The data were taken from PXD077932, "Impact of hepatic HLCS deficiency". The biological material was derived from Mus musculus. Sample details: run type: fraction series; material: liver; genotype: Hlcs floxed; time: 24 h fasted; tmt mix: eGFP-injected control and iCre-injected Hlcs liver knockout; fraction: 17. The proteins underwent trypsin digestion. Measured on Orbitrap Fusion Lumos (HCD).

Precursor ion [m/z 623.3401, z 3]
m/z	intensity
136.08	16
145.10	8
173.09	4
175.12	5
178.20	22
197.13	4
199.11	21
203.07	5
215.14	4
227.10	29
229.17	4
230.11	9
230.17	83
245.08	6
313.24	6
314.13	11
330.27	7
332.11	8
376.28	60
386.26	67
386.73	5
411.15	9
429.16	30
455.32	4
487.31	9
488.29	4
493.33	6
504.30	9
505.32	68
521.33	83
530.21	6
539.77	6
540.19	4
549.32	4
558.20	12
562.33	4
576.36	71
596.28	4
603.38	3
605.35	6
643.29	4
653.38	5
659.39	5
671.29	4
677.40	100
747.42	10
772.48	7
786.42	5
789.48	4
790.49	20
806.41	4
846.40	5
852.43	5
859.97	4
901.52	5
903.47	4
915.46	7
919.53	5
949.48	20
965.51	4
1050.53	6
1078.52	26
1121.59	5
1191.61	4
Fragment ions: 376.28: y1 | 505.32: y2 | 576.36: y3 | 677.40: y4 | 790.49: y5 | 919.53: y6 | 1121.59: y8 | 521.33: b2 | 747.42: b4 | 949.48: b6 | 1078.52: b7 | 539.77: b7^2 | 1191.61: b8 | 487.31: y2-H2O | 488.29: y2-NH3 | 659.39: y4-H2O | 772.48: y5-H2O | 901.52: y6-H2O | 504.30: b2-NH3 | 493.33: a2 | 1050.53: a7 | 145.10: TA-CO internal | 173.09: TA internal | 197.13: LT-H2O internal | 199.11: PE-CO internal | 203.07: SD internal | 215.14: LT internal | 227.10: PE internal | 245.08: DE internal | 314.13: PES internal | 332.11: ESD internal | 429.16: PESD internal | 455.32: K[TMT6plex]P internal | 558.20: PESDE internal | 671.29: PESDEL internal | 136.08: Y immonium | 230.17: intact tag
Sequence: YK[TMT6plex]PESDELTAEK[TMT6plex]
Confidence in the match: high, 99%
Could also be: nothing close
Calculated mass: 1866.9981 Da
Precursor mass error: +0.2 ppm
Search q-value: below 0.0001
Source protein: Protein disulfide-isomerase (P4hb, P09103)
Location: 329-340
Observed mass: 1866.998 Da
Order taken from the database: Y1-K2, P3-E4, S5-D6